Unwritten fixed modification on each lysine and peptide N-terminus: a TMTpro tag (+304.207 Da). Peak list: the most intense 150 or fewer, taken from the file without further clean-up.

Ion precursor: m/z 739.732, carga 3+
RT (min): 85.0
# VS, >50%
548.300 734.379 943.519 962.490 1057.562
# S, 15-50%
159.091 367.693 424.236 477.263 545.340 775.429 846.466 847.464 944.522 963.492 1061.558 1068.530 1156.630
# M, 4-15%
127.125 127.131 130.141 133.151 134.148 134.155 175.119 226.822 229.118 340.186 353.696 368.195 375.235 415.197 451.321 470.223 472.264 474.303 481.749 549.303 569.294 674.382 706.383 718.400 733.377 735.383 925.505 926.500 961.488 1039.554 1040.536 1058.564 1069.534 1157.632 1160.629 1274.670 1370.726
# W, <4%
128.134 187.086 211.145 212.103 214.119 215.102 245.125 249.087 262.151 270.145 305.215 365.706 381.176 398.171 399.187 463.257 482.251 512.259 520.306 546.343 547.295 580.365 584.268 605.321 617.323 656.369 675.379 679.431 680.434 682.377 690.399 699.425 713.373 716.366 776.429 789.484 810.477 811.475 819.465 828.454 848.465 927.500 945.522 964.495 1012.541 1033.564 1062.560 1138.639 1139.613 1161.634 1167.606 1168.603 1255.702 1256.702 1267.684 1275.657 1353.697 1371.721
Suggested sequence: GDAWIDVVNPATEAVISR
Estimated confidence: 0.99
Alternatives: n/a
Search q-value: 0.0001
Labelled peaks: 127.125 -> tag reporter | 127.131 -> tag reporter | 128.134 -> tag reporter | 130.141 -> tag reporter | 133.151 -> tag reporter | 134.148 -> tag reporter | 134.155 -> tag reporter | 159.091 -> Imm-W | 175.119 -> y1 | 212.103 -> internal-NP | 214.119 -> internal-VN | 215.102 -> internal-DV | 229.118 -> internal-ID | 245.125 -> y2-NH3 | 262.151 -> y2 | 270.145 -> internal-PAT | 305.215 -> whole tag | 375.235 -> y3 | 399.187 -> internal-PATE | 415.197 -> internal-WID | 463.257 -> y9-H2O++ | 470.223 -> internal-PATEA | 472.264 -> y9++ | 474.303 -> y4 | 477.263 -> b2 | 520.306 -> a3 | 545.340 -> y5 | 546.343 -> y5 iso1 | 548.300 -> b3 | 549.303 -> b3 iso1 | 569.294 -> internal-PATEAV | 656.369 -> y6-H2O | 674.382 -> y6 | 675.379 -> y6 iso1 | 706.383 -> a4 | 716.366 -> b4-H2O | 734.379 -> b4 | 735.383 -> b4 iso1 | 775.429 -> y7 | 776.429 -> y7 iso1 | 819.465 -> a5 | 828.454 -> y8-H2O | 846.466 -> y8 | 847.464 -> b5 | 848.465 -> b5 iso1 | 925.505 -> y9-H2O | 926.500 -> y9-NH3 | 927.500 -> y9-NH3 iso1 | 943.519 -> y9 | 944.522 -> y9 iso1 | 945.522 -> y9 iso2 | 962.490 -> b6 | 963.492 -> b6 iso1 | 964.495 -> b6 iso2 | 1033.564 -> a7 | 1039.554 -> y10-H2O | 1040.536 -> y10-NH3 | 1057.562 -> y10 | 1058.564 -> y10 iso1 | 1061.558 -> b7 | 1062.560 -> b7 iso1 | 1139.613 -> y11-NH3 | 1156.630 -> y11 | 1157.632 -> y11 iso1 | 1160.629 -> b8 | 1161.634 -> b8 iso1 | 1255.702 -> y12 | 1256.702 -> y12 iso1 | 1274.670 -> b9 | 1370.726 -> y13 | 1371.721 -> y13 iso1

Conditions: Digestion of the proteins employed trypsin. These spectra were measured on Orbitrap Fusion Lumos.